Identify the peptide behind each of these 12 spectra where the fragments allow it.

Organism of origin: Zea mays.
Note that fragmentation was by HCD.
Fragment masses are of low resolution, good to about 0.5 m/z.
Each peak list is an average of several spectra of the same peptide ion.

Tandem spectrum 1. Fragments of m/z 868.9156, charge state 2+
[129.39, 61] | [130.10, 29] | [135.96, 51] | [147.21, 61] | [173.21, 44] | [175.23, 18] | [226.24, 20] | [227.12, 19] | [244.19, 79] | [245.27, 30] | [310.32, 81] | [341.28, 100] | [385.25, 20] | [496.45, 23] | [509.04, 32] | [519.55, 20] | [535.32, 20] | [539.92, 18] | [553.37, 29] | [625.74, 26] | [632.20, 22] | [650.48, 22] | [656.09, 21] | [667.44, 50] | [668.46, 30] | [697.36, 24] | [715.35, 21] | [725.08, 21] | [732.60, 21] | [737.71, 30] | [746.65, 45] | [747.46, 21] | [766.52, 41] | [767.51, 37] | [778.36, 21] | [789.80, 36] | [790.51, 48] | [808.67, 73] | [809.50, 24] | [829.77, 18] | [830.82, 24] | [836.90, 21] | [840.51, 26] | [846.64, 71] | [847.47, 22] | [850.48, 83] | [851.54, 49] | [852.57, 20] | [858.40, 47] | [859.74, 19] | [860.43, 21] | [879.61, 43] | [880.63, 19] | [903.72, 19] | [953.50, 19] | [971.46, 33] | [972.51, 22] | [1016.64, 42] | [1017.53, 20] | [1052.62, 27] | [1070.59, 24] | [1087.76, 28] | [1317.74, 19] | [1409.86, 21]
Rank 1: GTGGFDDAHLVNGSVYK, probability 0.99
Elemental formula: C76H113N21O26
Intensity explained: 37%
Annotation:
147.21 y1
310.32 y2
496.45 y4
553.37 y5
667.44 y6
766.52 y7
879.61 y8
1016.64 y9
509.04 y9^2
1087.76 y10
1317.74 y12
535.32 b6
858.40 b9
971.46 b10
1070.59 b11
130.10 y1-NH3
953.50 b10-H2O
1052.62 b11-H2O
840.51 y16^2 or b9-H2O
135.96 immonium Y
880.63 y8 isotope
972.51 b10 isotope
1017.53 y9 isotope

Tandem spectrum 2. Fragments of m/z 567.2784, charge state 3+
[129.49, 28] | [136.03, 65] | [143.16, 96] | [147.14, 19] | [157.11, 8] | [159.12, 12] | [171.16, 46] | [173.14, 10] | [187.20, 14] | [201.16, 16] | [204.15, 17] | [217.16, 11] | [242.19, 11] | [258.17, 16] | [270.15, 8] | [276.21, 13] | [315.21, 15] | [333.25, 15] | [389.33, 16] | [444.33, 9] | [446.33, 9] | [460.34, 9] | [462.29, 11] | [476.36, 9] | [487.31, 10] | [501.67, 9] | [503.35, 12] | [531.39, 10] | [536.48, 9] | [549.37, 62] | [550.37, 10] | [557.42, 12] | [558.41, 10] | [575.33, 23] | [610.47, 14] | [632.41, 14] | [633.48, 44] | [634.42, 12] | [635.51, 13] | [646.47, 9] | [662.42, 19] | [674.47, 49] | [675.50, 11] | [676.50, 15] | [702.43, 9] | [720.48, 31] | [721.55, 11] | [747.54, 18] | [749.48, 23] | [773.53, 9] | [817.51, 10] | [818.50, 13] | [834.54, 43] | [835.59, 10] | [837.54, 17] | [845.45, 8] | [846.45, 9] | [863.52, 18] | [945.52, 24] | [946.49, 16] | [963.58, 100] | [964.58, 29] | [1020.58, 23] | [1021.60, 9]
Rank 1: KGM[Oxidation]LEVYNSLSEEGK, probability 0.99
Elemental formula: C72H118N18O27S
Intensity explained: 36%
Annotation:
147.14 y1
204.15 y2
462.29 y4
549.37 y5
662.42 y6
749.48 y7
863.52 y8
446.33 b4
575.33 b5
674.47 b6
837.54 b7
476.36 b8^2
187.20 y2-NH3
444.33 y4-H2O
846.45 y8-NH3
1020.58 b9-H2O
646.47 a6
315.21 b3-H2O or y3-H2O
333.25 y3 or b3
136.03 immonium Y
550.37 y5 isotope
675.50 b6 isotope
1021.60 b9-H2O isotope

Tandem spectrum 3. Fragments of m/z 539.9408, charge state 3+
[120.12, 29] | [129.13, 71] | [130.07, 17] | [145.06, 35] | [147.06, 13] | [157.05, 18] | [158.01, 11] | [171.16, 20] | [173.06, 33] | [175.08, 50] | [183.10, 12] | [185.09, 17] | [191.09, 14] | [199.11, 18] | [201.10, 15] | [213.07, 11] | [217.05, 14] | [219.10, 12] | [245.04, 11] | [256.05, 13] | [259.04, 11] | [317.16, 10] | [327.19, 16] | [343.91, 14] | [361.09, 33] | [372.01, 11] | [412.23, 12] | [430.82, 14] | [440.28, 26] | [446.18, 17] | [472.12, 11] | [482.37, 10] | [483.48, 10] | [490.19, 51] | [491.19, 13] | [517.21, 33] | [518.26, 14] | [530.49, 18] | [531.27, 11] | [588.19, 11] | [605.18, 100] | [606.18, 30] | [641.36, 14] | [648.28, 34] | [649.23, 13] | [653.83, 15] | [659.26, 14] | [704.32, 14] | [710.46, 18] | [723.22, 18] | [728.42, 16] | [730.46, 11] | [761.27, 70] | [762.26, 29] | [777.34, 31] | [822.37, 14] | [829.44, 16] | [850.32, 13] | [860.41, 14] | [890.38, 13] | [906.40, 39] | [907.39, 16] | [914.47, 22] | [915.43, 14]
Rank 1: KVVISNSEGVDEADR, probability 0.99
Elemental formula: C66H112N20O27
Intensity explained: 41%
Annotation:
175.08 y1
361.09 y3
490.19 y4
605.18 y5
704.32 y6
761.27 y7
890.38 y8
446.18 y8^2
327.19 b3
440.28 b4
641.36 b6
728.42 b7
914.47 b9
157.05 y1-H2O
588.19 y5-NH3
491.19 y4 isotope
606.18 y5 isotope
762.26 y7 isotope
915.43 b9 isotope

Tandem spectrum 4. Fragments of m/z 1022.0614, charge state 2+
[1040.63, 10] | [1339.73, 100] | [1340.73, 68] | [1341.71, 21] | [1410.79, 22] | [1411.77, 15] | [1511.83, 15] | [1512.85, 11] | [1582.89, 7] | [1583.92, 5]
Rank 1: IISM[Oxidation]ATAPSDVLAVELLQR, probability 0.90
Elemental formula: C89H155N23O29S
Intensity explained: 92%
Annotation:
1040.63 y9
1339.73 y12
1410.79 y13
1511.83 y14
1582.89 y15
1340.73 y12 isotope
1411.77 y13 isotope
1512.85 y14 isotope
1583.92 y15 isotope

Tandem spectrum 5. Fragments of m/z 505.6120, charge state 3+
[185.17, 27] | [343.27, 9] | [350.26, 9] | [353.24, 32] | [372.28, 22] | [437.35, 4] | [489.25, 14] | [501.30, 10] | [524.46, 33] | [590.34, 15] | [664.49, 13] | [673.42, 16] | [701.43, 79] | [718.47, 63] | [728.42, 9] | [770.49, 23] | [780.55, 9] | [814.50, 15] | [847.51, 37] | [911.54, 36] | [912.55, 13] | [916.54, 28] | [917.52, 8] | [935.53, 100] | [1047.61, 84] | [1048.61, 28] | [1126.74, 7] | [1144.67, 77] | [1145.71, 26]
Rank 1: GVTLPISEYHALSK, probability 0.90
Elemental formula: C69H111N17O21
Intensity explained: 60%
Annotation:
718.47 y6
847.51 y7
1047.61 y9
524.46 y9^2
350.26 y9^3
1144.67 y10
701.43 y6-NH3
916.54 y8-H2O
1126.74 y10-H2O
353.24 b4-H2O
343.27 a4
1048.61 y9 isotope
1145.71 y10 isotope

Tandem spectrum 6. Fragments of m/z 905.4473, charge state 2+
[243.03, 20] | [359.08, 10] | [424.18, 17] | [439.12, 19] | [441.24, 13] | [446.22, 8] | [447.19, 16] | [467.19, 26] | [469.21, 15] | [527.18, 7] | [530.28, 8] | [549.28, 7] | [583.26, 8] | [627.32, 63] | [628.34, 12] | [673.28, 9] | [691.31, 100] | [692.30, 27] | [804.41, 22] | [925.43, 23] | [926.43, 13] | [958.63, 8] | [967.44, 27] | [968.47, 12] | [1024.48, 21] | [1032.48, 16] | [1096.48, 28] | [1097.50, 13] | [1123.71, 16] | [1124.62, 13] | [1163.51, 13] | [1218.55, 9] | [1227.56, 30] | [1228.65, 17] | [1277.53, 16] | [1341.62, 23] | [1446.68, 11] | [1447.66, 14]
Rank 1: IAGNLNMEYLPM[Oxidation]GGSVK, probability 0.90
Elemental formula: C78H128N20O25S2
Intensity explained: 49%
Annotation:
447.19 y5
691.31 y7
804.41 y8
967.44 y9
1096.48 y10
1227.56 y11
1341.62 y12
469.21 b5
583.26 b6
673.28 y7-H2O
441.24 a5
692.30 y7 isotope
968.47 y9 isotope
1097.50 y10 isotope
1228.65 y11 isotope

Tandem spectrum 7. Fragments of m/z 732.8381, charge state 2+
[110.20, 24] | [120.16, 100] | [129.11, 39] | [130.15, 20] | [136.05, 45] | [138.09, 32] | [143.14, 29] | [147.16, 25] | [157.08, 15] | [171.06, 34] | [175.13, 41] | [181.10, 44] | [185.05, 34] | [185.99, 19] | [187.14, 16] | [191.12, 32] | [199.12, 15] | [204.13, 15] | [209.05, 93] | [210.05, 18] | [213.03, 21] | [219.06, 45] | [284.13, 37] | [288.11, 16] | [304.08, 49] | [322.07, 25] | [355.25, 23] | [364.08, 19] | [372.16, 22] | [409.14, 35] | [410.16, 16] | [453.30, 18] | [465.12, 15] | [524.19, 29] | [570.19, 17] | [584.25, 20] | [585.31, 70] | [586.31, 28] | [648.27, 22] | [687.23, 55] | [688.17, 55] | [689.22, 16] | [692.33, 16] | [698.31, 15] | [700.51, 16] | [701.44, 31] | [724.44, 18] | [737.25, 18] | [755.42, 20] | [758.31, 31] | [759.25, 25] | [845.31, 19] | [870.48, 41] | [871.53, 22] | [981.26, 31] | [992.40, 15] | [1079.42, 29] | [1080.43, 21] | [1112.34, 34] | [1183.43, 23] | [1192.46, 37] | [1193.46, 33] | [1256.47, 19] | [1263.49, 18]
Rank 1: HALSFFNPDNM[Oxidation]R, probability 0.90
Elemental formula: C64H93N19O19S
Intensity explained: 25%
Annotation:
175.13 y1
648.27 y5
1256.47 y10
209.05 b2
409.14 b4
157.08 y1-H2O
191.12 b2-H2O
181.10 a2
304.08 y2-H2O or b3-H2O
322.07 y2 or b3
120.16 immonium F

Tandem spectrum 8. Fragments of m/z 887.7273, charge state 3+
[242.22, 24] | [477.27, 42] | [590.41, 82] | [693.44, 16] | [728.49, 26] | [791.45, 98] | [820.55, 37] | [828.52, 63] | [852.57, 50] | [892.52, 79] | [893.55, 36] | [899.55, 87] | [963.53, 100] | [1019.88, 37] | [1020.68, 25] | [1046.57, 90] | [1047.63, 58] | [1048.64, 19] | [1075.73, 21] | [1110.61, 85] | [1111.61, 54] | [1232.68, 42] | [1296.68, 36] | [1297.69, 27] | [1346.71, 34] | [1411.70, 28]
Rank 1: FVDDESGPIGSFNWFATHGTSM[Oxidation]SR, probability 0.90
Elemental formula: C117H165N31O39S
Intensity explained: 44%
Annotation:
791.45 y7
892.52 y8
963.53 y9
1110.61 y10
1296.68 y11
477.27 b4
693.44 b6
893.55 y8 isotope
1111.61 y10 isotope
1297.69 y11 isotope

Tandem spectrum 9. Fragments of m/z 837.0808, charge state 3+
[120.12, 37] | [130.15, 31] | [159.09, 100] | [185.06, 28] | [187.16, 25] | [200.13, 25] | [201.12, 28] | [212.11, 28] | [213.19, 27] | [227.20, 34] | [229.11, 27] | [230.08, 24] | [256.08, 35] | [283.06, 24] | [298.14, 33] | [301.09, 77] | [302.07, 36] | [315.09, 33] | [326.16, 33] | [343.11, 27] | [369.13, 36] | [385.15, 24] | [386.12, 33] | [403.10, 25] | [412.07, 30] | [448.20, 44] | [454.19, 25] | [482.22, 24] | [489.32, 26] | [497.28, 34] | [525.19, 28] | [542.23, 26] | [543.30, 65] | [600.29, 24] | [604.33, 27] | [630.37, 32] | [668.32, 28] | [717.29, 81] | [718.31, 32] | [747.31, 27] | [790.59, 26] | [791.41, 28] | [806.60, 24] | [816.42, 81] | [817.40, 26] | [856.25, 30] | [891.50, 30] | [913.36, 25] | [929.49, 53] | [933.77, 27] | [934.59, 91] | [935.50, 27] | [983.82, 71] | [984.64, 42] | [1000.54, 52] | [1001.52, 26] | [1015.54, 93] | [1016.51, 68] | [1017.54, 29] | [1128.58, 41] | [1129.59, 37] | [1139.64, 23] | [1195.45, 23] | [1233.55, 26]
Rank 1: ITQQEFTEM[Oxidation]AWQAIVSSPEVAK, probability 0.95 or ITQQEFTEMAW[Oxidation]QAIVSSPEVAK, probability 0.05
These differ only in where the modification sits.
Elemental formula: C111H173N27O37S
Intensity explained: 44%
Annotation for the first candidate:
543.30 y5
630.37 y6
717.29 y7
816.42 y8
929.49 y9
1000.54 y10
1128.58 y11
343.11 b3
600.29 b5
747.31 b6
489.32 b8^2
1195.45 b10
983.82 b17^2
200.13 y2-H2O
201.12 y2-NH3
525.19 y5-H2O
326.16 b3-NH3
454.19 b4-NH3
187.16 a2
315.09 a3
120.12 immonium F
159.09 immonium W
718.31 y7 isotope
817.40 y8 isotope
1001.52 y10 isotope
1129.59 y11 isotope

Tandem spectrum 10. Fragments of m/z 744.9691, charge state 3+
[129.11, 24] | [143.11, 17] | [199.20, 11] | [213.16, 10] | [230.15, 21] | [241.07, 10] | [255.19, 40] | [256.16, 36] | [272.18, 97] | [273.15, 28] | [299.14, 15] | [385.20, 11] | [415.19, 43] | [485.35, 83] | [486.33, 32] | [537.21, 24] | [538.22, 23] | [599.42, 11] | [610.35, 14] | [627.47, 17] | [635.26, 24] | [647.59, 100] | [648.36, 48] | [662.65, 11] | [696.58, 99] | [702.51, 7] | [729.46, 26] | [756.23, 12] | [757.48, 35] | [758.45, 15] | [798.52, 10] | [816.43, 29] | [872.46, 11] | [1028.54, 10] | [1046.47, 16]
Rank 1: IAAATGAAYS[Phospho]DDDDSDEAAAPR, probability 0.50 or IAAATGAAY[Phospho]SDDDDSDEAAAPR, probability 0.30 or IAAATGAAYSDDDDS[Phospho]DEAAAPR, probability 0.05
These differ only in where the modification sits.
Annotation for the first candidate:
272.18 y2
729.46 y7
816.43 y8
1046.47 y10
627.47 b8
537.21 b11^2
255.19 y2-NH3
798.52 y8-H2O
1028.54 y10-H2O
599.42 a8
485.35 y5 or b6

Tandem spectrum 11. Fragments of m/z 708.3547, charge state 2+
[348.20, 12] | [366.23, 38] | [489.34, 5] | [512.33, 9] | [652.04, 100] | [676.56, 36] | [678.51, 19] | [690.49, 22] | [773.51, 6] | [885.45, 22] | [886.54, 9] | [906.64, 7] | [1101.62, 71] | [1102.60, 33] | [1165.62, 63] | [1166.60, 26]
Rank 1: IHDQMIM[Oxidation]LEAAK, probability 0.80 or IHDQM[Oxidation]IMLEAAK, probability 0.10
These differ only in where the modification sits.
Annotation for the first candidate:
678.51 y6
1165.62 y10
652.04 y11^2
366.23 b3
885.45 b7
773.51 y7-H2O
348.20 b3-H2O
886.54 b7 isotope
1166.60 y10 isotope

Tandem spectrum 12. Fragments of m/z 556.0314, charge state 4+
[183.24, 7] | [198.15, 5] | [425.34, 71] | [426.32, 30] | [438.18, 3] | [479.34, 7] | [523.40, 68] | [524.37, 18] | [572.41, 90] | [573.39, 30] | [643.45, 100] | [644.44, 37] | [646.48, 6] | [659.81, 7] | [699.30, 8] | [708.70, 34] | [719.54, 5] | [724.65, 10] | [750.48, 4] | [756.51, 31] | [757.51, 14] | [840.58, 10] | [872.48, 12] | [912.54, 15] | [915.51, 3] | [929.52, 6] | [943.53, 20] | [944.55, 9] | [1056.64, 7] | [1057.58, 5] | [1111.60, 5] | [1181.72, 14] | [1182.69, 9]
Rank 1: GAGHTVPEYKPQEALAFYSR, probability 0.90
Elemental formula: C101H149N27O30
Intensity explained: 73%
Annotation:
425.34 y3
572.41 y4
643.45 y5
756.51 y6
1181.72 y10
523.40 b6
912.54 b9
646.48 y11-H2O^2
724.65 b14-H2O^2
524.37 b6 isotope
573.39 y4 isotope
644.44 y5 isotope
757.51 y6 isotope
1182.69 y10 isotope